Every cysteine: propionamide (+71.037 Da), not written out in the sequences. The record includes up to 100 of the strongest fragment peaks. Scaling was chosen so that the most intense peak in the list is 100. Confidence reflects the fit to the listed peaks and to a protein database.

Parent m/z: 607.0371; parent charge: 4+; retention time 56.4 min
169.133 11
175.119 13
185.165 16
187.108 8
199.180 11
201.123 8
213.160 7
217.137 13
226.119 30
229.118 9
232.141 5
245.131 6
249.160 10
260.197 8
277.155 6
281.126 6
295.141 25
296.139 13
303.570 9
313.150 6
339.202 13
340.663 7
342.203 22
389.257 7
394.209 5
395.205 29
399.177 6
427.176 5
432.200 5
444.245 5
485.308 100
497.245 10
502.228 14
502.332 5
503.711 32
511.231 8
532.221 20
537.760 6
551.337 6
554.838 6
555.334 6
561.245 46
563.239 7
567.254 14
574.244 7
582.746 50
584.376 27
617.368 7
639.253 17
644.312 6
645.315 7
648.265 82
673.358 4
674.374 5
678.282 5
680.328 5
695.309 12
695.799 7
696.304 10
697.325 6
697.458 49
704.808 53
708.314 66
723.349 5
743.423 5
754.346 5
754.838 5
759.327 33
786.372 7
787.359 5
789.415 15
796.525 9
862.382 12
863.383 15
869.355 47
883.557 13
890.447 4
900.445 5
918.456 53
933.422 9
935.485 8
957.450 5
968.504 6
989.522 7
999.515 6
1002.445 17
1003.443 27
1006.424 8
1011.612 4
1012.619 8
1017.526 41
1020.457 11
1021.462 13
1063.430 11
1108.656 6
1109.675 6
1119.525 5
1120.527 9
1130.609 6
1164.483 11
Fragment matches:
| m/z | ion |
|---|---|
| 485.308 | b4-NH3 |
| 648.265 | y11^2 |
| 704.808 | y12^2 |
| 918.456 | b8 |
| 582.746 | y10^2 |
| 869.355 | y7 |
| 1017.526 | b9 |
| 503.711 | y8^2 |
| 395.205 | y3 |
| 342.203 | int LLD |
| 532.221 | y9^2 |
| 185.165 | int VI-CO |
| 789.415 | b7 |
| 567.254 | y5 |
| 217.137 | int IM-CO |
| 175.119 | y1 |
| 695.309 | y6 |
| 1164.483 | y10 |
| 1063.430 | y9 |
| 696.304 | y12-H2O^2+i |
| 229.118 | int LD |
| 1006.424 | y8 |
| 201.123 | int LD-CO |
| 213.160 | int VI |
| 389.257 | b3 |
| 695.799 | y12-H2O^2 |
| 617.368 | b5 |
| 1130.609 | b10 |
| 245.131 | int IM |
| 999.515 | b9-H2O |
| 678.282 | y6-NH3 |
| 427.176 | int MTGH |
| 900.445 | b8-H2O |
| 754.346 | y13^2 |
Hits:
1. KFLLDGDEVIMTGHCQGDGYR | near certain
Modifications: only the fixed ones
Error: -0.4 ppm
Intensity explained: 49%
Bonds covered: 14 of 20
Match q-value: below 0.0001
Taxon: Bos taurus

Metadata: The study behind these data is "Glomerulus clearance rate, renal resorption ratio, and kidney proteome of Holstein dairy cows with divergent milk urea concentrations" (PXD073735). Derived from Bos taurus. Sample conditions: strain: German Holstein; material: kidney cortex and medulla; medium: total mixed ration, 15% crude protein. Digestion enzyme: trypsin. Mass spectrometer used: Q Exactive HF.